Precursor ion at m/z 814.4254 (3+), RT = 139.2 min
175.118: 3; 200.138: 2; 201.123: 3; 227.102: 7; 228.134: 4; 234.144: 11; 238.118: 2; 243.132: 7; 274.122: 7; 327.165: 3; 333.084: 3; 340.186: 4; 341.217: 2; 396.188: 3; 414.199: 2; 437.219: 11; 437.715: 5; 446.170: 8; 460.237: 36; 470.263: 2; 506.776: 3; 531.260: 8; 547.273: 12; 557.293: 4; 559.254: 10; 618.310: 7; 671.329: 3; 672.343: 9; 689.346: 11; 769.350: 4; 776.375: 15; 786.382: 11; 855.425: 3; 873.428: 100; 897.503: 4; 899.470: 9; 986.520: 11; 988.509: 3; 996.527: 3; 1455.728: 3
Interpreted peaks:
234.144 → y2 +SK
460.237 → y4 +PE
547.273 → y5 +S
618.310 → y6 +A
689.346 → y7 +A
776.375 → y8 +S
873.428 → y9 +P
437.219 → y9^2+
986.520 → y10 +I
274.122 → b2 +IC(+57.02)
446.170 → b4 +DG
559.254 → b5 +I
672.343 → b6 +L
786.382 → b7 +N
899.470 → b8 +L
1455.728 → b13
671.329 → y7-H2O
855.425 → y9-H2O
769.350 → b7-NH3
531.260 → a5
200.138 → int LN-CO
227.102 → int PE
228.134 → int LN
243.132 → int LE
327.165 → int PSAA
333.084 → int C(+57.02)DG
341.217 → int ILN
414.199 → int PSAAS
470.263 → int NLLE
Peptide: IC(+57.02)DGILNLLESNLIPSAASPESK
Estimated confidence: 0.99
Molecular formula: C105H177N27O37S | Calculated mass: 2440.2519 Da | Error: +1.0 ppm | Explained intensity: 90% | Cleavages seen: 14 of 22 | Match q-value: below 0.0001 | Neutral mass: 2440.254 Da

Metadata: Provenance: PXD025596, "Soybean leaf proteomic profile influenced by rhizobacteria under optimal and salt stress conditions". The biological source of the sample is Glycine max. Experimental condition: material: leaf; setting: growth chamber, vermiculite; time: 28 days after planting. Protease: trypsin. The instrument was Q Exactive HF.